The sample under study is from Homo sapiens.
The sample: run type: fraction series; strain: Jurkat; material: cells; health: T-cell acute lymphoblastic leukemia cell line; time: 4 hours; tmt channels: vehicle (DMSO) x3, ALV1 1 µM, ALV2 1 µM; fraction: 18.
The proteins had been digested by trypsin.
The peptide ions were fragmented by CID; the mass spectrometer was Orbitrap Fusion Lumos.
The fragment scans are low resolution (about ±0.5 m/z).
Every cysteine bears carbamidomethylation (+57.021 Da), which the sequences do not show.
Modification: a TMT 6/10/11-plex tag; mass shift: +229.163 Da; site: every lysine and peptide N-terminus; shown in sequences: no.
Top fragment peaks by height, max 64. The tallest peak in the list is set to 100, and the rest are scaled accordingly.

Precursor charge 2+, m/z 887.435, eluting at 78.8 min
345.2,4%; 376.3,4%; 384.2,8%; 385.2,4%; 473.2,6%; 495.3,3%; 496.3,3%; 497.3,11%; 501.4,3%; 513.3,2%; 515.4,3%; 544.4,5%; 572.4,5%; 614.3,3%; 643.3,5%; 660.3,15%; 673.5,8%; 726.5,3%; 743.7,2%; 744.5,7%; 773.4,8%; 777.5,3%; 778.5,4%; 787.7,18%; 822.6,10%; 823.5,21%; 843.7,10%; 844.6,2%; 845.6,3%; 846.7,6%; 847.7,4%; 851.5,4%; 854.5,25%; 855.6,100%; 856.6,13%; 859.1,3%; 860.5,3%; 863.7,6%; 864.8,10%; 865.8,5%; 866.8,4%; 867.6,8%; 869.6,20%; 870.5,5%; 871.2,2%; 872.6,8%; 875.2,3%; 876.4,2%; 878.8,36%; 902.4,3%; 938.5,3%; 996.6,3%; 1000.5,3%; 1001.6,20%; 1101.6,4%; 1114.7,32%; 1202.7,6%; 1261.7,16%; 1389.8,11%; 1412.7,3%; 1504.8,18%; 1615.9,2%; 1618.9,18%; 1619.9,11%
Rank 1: DQVTAQEIFQDNH 0.99
Modified residues: only the fixed ones | Formula: C73[13C]4H117N20[15N]O27 | Calculated monoisotopic mass: 1772.8532 Da | Source protein: X-ray repair cross-complementing protein 5 (XRCC5, P13010) | Location: 546-558 | Order not fixed by the main ion series: none
Fragment matches:
ion	m/z
b(6)-NH3	855.6
p-H2O 2+	878.8
b(8)	1114.7
b(6)-H2O	854.5
b(7)	1001.6
b(12)	1618.9
b(11)	1504.8
b(9)	1261.7
y(5)	660.3
b(6)-NH3 isotope	856.6
b(10)	1389.8
b(12) isotope	1619.9
y(6)	773.4
b(4)	673.5
b(6)	872.6
b(5)	744.5
y(10)	1202.7
b(2)	473.2
b(3)	572.4
y(5)-NH3	643.3
a(3)	544.4
y(9)	1101.6
y(3)	385.2
b(1)	345.2
y(4)-NH3	496.3
y(4)-H2O	495.3
y(7)	902.4
y(12)-NH3	1412.7
b(5)-H2O	726.5
y(4)	513.3